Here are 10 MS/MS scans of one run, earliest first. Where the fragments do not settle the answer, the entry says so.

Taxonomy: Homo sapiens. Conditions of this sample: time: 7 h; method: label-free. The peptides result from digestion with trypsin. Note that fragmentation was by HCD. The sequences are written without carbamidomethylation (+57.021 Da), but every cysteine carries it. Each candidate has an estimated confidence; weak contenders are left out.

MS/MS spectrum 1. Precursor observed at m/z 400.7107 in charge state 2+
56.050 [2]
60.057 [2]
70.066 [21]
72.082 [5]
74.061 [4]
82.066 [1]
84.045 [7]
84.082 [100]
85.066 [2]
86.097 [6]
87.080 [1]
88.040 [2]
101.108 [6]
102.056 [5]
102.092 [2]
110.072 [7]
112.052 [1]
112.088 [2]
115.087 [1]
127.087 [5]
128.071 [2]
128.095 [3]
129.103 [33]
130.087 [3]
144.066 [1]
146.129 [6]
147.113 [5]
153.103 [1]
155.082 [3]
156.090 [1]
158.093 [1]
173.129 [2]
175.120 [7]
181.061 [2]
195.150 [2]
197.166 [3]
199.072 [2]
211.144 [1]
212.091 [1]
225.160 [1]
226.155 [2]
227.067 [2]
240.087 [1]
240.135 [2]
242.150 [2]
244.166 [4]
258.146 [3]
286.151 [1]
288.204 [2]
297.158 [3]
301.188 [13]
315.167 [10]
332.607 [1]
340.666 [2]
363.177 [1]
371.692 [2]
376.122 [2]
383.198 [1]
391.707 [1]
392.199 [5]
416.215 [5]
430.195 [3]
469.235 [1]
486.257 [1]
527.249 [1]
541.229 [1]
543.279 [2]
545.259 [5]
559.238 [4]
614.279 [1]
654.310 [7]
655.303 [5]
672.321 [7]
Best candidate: KELDAAPG
Estimated confidence: 0.60
Runners-up: n/a
Measured neutral mass: 799.407 Da
Annotated peaks: 315.167 [y4]; 430.195 [y5]; 543.279 [y6]; 672.321 [y7]; 258.146 [b2]; 486.257 [b4]; 155.082 [y2-H2O]; 297.158 [y4-H2O]; 654.310 [y7-H2O]; 240.135 [b2-H2O]; 469.235 [b4-NH3]; 101.108 [a1]; 391.707 [p-H2O(2+)]; 392.199 [p-NH3(2+)]; 70.066 [immonium P]; 84.045 [immonium E-H2O]; 84.082 [immonium K-NH3]; 86.097 [immonium L/I]; 88.040 [immonium D]; 102.056 [immonium E]

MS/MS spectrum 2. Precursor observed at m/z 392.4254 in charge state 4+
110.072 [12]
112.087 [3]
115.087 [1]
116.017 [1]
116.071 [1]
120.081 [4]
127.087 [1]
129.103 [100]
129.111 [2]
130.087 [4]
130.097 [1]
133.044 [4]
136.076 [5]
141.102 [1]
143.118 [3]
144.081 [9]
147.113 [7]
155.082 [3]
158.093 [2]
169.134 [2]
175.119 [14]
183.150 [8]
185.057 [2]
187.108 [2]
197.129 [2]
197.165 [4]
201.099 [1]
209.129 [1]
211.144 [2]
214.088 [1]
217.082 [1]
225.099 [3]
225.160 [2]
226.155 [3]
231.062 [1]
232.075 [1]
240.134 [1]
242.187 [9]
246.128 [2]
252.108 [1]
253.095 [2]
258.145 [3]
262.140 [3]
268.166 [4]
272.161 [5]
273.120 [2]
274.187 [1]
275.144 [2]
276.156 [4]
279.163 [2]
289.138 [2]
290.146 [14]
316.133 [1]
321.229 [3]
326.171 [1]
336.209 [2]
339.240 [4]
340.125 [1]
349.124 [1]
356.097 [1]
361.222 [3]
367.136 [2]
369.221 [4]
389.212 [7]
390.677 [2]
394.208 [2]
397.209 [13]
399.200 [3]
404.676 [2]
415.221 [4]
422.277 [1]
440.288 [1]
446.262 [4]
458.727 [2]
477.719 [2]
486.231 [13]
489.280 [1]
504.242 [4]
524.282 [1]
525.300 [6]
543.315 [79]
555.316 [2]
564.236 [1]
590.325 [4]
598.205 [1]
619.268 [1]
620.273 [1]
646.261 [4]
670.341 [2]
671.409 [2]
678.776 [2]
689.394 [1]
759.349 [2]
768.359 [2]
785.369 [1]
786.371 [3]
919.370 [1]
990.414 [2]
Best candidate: PIDNHACLCSHDK
Estimated confidence: 0.90
Runners-up: n/a
Molecular formula: C63H99N21O22S2
Measured neutral mass: 1565.672 Da
Annotated peaks: 147.113 [y1]; 262.140 [y2]; 399.200 [y3]; 486.231 [y4]; 646.261 [y5]; 759.349 [y6]; 919.370 [y7]; 990.414 [y8]; 564.236 [y9(2+)]; 678.776 [y11(2+)]; 211.144 [b2]; 326.171 [b3]; 289.138 [b5(2+)]; 404.676 [b7(2+)]; 129.103 [y1-H2O]; 130.087 [y1-NH3]; 183.150 [a2]; 110.072 [immonium H]; 133.044 [immonium C(cam)]

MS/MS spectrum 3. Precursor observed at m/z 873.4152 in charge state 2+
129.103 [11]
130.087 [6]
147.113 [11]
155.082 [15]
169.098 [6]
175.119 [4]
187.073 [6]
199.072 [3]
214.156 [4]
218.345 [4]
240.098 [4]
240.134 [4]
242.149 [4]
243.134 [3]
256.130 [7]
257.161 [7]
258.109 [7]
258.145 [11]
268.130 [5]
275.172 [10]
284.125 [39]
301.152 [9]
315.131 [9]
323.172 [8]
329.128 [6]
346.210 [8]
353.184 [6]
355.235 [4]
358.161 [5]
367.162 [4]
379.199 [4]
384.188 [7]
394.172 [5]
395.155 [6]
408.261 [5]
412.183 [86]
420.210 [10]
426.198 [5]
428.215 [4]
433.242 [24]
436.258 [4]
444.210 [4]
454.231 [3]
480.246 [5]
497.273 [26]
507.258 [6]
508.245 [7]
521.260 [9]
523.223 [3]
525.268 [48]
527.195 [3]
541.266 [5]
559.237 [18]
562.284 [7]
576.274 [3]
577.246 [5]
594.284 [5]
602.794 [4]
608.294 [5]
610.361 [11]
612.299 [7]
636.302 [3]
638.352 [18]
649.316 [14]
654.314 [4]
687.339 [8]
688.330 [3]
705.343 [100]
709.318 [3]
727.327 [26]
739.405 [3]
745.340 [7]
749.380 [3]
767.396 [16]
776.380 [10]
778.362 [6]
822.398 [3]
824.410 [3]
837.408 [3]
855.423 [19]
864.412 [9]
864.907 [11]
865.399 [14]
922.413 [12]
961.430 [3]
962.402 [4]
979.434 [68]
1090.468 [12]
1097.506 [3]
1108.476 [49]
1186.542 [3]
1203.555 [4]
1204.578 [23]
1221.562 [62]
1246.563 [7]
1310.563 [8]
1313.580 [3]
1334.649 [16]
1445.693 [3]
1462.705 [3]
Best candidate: PGEQILEGGSESESAQK
Estimated confidence: 0.99
Runners-up: n/a
Molecular formula: C71H116N20O31
Measured neutral mass: 1744.816 Da
Annotated peaks: 147.113 [y1]; 275.172 [y2]; 346.210 [y3]; 433.242 [y4]; 562.284 [y5]; 649.316 [y6]; 778.362 [y7]; 865.399 [y8]; 922.413 [y9]; 979.434 [y10]; 1108.476 [y11]; 1221.562 [y12]; 1334.649 [y13]; 1462.705 [y14]; 155.082 [b2]; 284.125 [b3]; 412.183 [b4]; 525.268 [b5]; 638.352 [b6]; 767.396 [b7]; 824.410 [b8]; 1097.506 [b11]; 1313.580 [b13]; 129.103 [y1-H2O]; 130.087 [y1-NH3]; 257.161 [y2-H2O]; 258.145 [y2-NH3]; 961.430 [y10-H2O]; 962.402 [y10-NH3]; 1090.468 [y11-H2O]; 1203.555 [y12-H2O]; 394.172 [b4-H2O]; 395.155 [b4-NH3]; 507.258 [b5-H2O]; 508.245 [b5-NH3]; 749.380 [b7-H2O]; 256.130 [a3]; 384.188 [a4]; 497.273 [a5]; 610.361 [a6]; 739.405 [a7]; 864.412 [p-H2O(2+)]; 864.907 [p-NH3(2+)]; 187.073 [internal GE]; 214.156 [internal QI-CO]; 240.098 [internal EQ-H2O]; 242.149 [internal QI]; 243.134 [internal LE]; 258.109 [internal EQ]; 315.131 [internal GEQ]; 355.235 [internal QIL]; 428.215 [internal GEQI]

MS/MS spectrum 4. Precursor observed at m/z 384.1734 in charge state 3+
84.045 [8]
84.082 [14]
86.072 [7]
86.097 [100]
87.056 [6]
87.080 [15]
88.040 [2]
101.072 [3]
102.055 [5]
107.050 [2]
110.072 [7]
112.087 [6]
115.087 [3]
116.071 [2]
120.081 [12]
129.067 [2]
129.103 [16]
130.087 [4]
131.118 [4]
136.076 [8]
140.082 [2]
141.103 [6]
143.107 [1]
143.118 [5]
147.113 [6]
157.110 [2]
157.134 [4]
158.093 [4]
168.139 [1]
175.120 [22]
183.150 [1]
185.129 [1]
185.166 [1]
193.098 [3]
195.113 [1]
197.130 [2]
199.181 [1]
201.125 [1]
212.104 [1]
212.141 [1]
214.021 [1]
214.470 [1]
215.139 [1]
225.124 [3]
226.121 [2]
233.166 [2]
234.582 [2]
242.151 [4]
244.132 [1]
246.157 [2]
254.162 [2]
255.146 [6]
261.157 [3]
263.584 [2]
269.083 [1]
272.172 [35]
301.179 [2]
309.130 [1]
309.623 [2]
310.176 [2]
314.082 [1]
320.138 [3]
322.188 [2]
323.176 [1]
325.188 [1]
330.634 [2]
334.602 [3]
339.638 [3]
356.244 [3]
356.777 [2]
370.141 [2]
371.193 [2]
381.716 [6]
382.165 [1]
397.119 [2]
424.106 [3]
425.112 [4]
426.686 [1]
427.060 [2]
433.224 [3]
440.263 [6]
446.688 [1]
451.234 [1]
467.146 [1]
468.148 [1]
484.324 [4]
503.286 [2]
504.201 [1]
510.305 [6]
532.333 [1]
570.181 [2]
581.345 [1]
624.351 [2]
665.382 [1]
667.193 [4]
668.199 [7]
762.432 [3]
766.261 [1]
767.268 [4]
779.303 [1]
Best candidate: IQEENVIPR with an iron(III) ion in place of three protons (+52.911 Da) (unlocalised)
Estimated confidence: 0.90
Runners-up: n/a
Measured neutral mass: 1149.498 Da
Annotated peaks: 175.120 [y1]; 272.172 [y2]; 484.324 [y4]; 242.151 [b2]; 424.106 [b3]; 667.193 [b5]; 766.261 [b6]; 157.110 [y1-H2O]; 158.093 [y1-NH3]; 254.162 [y2-H2O]; 255.146 [y2-NH3]; 581.345 [y5-NH3]; 225.124 [b2-NH3]; 84.045 [immonium E-H2O]; 86.097 [immonium L/I]; 87.056 [immonium N]; 101.072 [immonium Q]; 102.055 [immonium E]; 112.087 [immonium R-NH3]

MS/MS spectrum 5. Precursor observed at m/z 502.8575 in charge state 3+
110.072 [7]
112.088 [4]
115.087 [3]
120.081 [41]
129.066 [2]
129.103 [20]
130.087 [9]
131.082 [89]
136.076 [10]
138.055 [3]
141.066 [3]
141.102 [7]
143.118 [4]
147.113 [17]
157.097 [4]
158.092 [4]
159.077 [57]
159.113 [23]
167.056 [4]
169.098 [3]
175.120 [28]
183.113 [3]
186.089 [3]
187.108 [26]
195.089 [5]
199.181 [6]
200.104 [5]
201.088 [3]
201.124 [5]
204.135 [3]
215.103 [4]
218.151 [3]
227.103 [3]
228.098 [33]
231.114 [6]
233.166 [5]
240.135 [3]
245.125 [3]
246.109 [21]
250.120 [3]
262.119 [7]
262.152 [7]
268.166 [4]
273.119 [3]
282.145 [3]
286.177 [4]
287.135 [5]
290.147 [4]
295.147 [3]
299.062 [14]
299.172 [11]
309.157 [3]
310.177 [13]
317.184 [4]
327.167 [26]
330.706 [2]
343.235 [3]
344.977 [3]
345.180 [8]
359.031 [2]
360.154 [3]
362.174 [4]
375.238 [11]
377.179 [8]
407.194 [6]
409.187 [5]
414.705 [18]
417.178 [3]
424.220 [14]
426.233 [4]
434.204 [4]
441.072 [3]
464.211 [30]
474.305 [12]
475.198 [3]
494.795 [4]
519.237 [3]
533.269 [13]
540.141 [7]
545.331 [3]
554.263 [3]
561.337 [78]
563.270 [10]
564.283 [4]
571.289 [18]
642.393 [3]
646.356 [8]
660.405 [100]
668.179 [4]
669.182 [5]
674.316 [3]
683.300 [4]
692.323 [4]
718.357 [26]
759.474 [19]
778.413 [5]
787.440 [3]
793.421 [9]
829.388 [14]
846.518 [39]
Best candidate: VGDDVEFEVSSDR, carrying an iron(III) ion in place of three protons (+52.911 Da) at an undetermined site
Estimated confidence: 0.40
Runners-up: n/a
Measured neutral mass: 1505.551 Da
Annotated peaks: 175.120 [y1]; 290.147 [y2]; 377.179 [y3]; 464.211 [y4]; 282.145 [y5(2+)]; 692.323 [y6]; 157.097 [b2]; 668.179 [b6]; 158.092 [y1-NH3]; 273.119 [y2-NH3]; 360.154 [y3-NH3]; 674.316 [y6-H2O]; 129.103 [a2]; 112.088 [immonium R-NH3]; 120.081 [immonium F]

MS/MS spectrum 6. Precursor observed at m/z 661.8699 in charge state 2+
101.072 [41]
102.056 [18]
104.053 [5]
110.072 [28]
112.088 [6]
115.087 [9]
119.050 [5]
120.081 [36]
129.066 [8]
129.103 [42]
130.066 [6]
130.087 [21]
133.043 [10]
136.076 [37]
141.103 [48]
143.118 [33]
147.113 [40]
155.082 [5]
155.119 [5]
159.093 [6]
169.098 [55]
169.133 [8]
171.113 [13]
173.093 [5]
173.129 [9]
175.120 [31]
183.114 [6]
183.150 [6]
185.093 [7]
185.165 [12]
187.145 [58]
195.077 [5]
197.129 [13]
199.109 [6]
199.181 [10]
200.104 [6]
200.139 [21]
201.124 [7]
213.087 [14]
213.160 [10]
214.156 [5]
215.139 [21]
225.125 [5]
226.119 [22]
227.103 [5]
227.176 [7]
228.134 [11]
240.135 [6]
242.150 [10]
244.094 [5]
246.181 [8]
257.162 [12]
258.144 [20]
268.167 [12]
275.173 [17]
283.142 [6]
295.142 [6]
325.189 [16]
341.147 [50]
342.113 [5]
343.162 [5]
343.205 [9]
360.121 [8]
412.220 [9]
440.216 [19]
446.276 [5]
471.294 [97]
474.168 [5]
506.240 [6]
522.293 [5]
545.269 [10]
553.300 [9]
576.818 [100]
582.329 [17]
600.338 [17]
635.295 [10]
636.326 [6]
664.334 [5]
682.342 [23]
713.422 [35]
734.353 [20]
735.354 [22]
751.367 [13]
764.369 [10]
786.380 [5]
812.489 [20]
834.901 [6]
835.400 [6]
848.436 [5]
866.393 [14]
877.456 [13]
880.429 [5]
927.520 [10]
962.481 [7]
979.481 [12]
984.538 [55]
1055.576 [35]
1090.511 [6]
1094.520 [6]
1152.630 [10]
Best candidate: GLPAGDVLEPVQK
Estimated confidence: 0.99
Runners-up: n/a
Molecular formula: C59H99N15O19
Measured neutral mass: 1321.725 Da
Annotated peaks: 147.113 [y1]; 275.173 [y2]; 471.294 [y4]; 600.338 [y5]; 713.422 [y6]; 812.489 [y7]; 927.520 [y8]; 984.538 [y9]; 1055.576 [y10]; 1152.630 [y11]; 576.818 [y11(2+)]; 171.113 [b2]; 268.167 [b3]; 129.103 [y1-H2O]; 130.087 [y1-NH3]; 257.162 [y2-H2O]; 258.144 [y2-NH3]; 582.329 [y5-H2O]; 143.118 [a2]; 226.119 [internal PAG]; 244.094 [internal AGD]; 325.189 [internal PVQ]; 341.147 [internal PAGD]; 343.162 [internal AGDV]; 440.216 [internal PAGDV]; 553.300 [internal PAGDVL]; 101.072 [immonium Q]; 102.056 [immonium E]

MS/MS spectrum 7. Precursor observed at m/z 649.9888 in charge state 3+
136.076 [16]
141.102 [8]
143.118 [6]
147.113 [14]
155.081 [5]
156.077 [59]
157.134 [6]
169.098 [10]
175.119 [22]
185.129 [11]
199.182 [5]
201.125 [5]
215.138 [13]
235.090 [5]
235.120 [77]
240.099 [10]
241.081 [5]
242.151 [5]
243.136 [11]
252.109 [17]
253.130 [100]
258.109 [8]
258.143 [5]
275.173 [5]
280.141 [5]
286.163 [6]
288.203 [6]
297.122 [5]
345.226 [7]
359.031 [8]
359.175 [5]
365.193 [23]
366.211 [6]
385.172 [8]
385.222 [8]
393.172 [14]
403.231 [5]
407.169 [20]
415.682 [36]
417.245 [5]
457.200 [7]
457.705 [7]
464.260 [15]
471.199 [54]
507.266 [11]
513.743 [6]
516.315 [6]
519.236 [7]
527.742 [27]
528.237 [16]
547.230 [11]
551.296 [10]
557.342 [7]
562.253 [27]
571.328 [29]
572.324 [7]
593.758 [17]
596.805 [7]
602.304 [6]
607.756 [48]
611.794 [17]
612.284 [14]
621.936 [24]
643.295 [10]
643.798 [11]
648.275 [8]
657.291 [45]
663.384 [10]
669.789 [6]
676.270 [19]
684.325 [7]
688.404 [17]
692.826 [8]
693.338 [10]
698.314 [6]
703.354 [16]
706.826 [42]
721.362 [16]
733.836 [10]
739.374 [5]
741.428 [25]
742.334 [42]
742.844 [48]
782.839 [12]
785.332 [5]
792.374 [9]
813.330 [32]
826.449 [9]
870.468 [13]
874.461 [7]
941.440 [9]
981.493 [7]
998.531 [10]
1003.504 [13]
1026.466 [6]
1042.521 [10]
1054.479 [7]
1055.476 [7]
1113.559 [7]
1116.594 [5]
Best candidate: RTCEEHQLCVVAVLPH
Estimated confidence: 0.99
Runners-up: n/a
Molecular formula: C82H134N26O25S2
Measured neutral mass: 1946.945 Da
Annotated peaks: 156.077 [y1]; 253.130 [y2]; 366.211 [y3]; 547.230 [b4]; 676.270 [b5]; 813.330 [b6]; 407.169 [b6(2+)]; 471.199 [b7(2+)]; 1054.479 [b8]; 527.742 [b8(2+)]; 607.756 [b9(2+)]; 657.291 [b10(2+)]; 706.826 [b11(2+)]; 235.120 [y2-H2O]; 698.314 [b11-NH3(2+)]; 733.836 [b12-NH3(2+)]; 519.236 [a4]; 648.275 [a5]; 785.332 [a6]; 359.175 [internal CVV]; 1055.476 [b8 13C]

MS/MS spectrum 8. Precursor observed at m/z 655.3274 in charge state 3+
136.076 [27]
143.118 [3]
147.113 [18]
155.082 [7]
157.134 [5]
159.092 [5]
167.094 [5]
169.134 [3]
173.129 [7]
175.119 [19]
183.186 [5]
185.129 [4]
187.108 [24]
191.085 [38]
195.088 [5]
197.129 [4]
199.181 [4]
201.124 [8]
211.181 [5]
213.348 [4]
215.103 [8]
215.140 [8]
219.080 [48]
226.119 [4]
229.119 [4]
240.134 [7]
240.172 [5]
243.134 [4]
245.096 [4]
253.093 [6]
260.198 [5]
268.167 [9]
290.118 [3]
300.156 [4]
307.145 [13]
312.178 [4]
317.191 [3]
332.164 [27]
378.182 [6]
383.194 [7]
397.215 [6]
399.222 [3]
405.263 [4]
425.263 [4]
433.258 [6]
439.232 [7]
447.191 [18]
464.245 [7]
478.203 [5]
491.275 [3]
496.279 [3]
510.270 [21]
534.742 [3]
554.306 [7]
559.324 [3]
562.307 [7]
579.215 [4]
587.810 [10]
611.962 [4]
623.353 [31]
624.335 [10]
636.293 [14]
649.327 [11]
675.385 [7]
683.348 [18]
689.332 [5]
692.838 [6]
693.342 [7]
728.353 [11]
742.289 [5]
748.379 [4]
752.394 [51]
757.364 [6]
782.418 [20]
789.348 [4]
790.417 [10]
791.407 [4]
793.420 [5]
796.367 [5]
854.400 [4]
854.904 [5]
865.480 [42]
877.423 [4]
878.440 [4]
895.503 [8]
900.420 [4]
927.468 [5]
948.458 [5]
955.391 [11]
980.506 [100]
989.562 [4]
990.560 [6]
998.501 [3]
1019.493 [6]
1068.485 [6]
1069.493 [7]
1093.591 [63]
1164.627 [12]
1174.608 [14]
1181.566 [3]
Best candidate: M[+15.9949]NVDHEVNLLVEEIHR with an M+1 precursor
Estimated confidence: 0.80
Runners-up: MNVDH[+15.9949]EVNLLVEEIHR with an M+1 precursor, probability 0.10
Positional isomers that this scan does not fully resolve.
Measured neutral mass: 1962.960 Da (M+1 peak)
Annotated peaks, assuming the first: 175.119 [y1]; 312.178 [y2]; 425.263 [y3]; 554.306 [y4]; 683.348 [y5]; 782.418 [y6]; 895.503 [y7]; 742.289 [b6]; 955.391 [b8]; 478.203 [b8(2+)]; 1068.485 [b9]; 534.742 [b9(2+)]; 1181.566 [b10]; 496.279 [y8-NH3(2+)]; 649.327 [p-NH3(3+)]; 1069.493 [b9 13C]

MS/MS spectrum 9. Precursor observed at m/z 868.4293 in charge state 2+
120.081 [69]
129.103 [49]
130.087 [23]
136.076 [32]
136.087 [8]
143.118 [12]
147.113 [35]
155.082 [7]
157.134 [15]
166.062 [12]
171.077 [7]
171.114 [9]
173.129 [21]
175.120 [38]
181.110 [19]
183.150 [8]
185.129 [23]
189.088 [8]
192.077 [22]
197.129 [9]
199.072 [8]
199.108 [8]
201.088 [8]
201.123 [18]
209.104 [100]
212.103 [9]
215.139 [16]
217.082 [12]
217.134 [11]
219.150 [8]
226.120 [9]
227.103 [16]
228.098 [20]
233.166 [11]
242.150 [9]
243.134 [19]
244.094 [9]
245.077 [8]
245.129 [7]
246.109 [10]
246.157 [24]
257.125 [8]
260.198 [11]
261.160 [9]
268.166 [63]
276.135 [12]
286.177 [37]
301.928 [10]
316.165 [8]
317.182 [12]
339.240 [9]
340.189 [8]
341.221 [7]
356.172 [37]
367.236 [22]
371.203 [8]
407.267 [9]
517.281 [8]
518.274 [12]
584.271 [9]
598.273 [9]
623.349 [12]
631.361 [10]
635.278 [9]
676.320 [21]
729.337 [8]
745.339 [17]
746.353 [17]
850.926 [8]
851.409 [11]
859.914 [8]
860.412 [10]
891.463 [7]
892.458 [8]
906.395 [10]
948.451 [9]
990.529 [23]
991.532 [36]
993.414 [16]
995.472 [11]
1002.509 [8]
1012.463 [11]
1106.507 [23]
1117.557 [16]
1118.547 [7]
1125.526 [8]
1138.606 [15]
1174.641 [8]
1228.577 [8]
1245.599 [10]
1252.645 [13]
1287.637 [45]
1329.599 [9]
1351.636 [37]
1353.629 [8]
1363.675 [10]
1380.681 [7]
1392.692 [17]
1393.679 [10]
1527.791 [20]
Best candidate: AHFQNFPN[+0.9840]GVTDFIK
Estimated confidence: 0.95
Runners-up: n/a
Molecular formula: C81H114N20O23
Measured neutral mass: 1734.844 Da
Annotated peaks: 147.113 [y1]; 260.198 [y2]; 407.267 [y3]; 623.349 [y5]; 1252.645 [y11]; 1380.681 [y12]; 209.104 [b2]; 356.172 [b3]; 598.273 [b5]; 745.339 [b6]; 1329.599 [b12]; 129.103 [y1-H2O]; 130.087 [y1-NH3]; 1363.675 [y12-NH3]; 181.110 [a2]; 859.914 [p-NH3(2+)]; 120.081 [immonium F]; 860.412 [p-NH3(2+) 13C]

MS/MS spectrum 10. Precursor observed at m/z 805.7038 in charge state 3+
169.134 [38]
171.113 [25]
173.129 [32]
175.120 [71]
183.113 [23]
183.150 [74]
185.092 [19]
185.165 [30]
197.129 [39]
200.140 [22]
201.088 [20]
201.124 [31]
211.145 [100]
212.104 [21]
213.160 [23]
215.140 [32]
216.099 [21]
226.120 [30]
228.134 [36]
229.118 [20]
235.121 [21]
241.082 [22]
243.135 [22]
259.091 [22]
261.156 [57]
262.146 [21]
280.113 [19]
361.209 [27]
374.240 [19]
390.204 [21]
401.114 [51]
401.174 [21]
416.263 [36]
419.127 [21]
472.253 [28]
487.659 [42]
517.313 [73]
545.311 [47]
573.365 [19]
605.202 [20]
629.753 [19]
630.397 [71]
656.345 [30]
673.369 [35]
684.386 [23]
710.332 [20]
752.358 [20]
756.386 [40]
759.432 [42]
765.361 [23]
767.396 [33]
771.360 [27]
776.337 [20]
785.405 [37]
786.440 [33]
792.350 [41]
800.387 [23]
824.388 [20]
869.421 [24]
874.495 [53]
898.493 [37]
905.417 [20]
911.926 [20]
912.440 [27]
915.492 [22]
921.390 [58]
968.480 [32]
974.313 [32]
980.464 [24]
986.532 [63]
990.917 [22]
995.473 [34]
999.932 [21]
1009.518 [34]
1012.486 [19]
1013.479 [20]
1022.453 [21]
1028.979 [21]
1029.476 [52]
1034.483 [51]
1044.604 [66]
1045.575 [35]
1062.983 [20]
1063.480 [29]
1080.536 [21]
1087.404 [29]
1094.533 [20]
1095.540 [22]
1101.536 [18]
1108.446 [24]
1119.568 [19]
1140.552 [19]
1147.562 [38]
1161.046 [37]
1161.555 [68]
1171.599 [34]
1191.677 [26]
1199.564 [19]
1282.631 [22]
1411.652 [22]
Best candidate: ERDVYEELLTQAEIQGNINK + an iron(III) ion in place of three protons (+52.911 Da) (site open)
Estimated confidence: 0.40
Runners-up: n/a
Measured neutral mass: 2414.090 Da
Annotated peaks: 261.156 [y2]; 374.240 [y3]; 545.311 [y5]; 673.369 [y6]; 786.440 [y7]; 915.492 [y8]; 986.532 [y9]; 401.174 [b3]; 792.350 [b6]; 974.313 [b7]; 487.659 [b7(2+)]; 1087.404 [b8]; 656.345 [y6-NH3]